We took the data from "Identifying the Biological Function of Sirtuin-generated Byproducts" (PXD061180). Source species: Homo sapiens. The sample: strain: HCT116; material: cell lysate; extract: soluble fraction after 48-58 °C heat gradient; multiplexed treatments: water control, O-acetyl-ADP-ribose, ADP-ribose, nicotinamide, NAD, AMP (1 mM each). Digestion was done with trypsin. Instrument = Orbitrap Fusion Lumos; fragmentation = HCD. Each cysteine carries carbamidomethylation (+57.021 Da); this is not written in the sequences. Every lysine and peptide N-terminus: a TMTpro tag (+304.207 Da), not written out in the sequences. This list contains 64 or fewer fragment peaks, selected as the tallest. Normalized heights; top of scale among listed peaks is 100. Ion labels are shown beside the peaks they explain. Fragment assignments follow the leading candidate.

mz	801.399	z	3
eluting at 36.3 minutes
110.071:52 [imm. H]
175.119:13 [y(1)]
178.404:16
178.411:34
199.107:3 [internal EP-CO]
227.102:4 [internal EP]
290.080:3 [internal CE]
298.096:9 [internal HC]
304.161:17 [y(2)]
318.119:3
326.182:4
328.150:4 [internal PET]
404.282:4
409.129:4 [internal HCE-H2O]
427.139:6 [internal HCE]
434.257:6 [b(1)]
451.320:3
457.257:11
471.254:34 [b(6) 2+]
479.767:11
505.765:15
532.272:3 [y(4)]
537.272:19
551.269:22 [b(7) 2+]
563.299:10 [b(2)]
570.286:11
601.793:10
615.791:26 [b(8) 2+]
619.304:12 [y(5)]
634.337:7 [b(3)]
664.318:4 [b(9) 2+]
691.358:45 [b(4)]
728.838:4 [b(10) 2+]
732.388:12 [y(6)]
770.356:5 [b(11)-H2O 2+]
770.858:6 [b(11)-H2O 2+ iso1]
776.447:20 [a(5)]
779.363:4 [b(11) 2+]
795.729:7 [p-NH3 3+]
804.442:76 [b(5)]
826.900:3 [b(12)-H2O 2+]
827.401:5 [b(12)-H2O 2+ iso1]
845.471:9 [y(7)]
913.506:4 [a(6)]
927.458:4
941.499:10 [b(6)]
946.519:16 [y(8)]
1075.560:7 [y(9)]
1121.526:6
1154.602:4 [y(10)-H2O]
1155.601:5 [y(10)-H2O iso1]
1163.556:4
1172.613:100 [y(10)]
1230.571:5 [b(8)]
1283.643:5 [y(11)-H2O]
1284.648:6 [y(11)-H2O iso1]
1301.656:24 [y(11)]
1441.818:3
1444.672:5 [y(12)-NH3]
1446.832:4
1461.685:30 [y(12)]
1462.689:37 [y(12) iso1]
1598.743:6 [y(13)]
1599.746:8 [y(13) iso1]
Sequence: EEAGLHCEPETLLSVEER (prob. 99%)
Mods: only the fixed ones | Calculated mass: 2401.1756 Da | Matched intensity: 81% | From protein: 8-oxo-dGDP phosphatase NUDT18 (NUDT18, Q6ZVK8) | Species: Homo sapiens | Observed mass: 2401.175 Da | Residues whose order the peaks leave open: V15-E16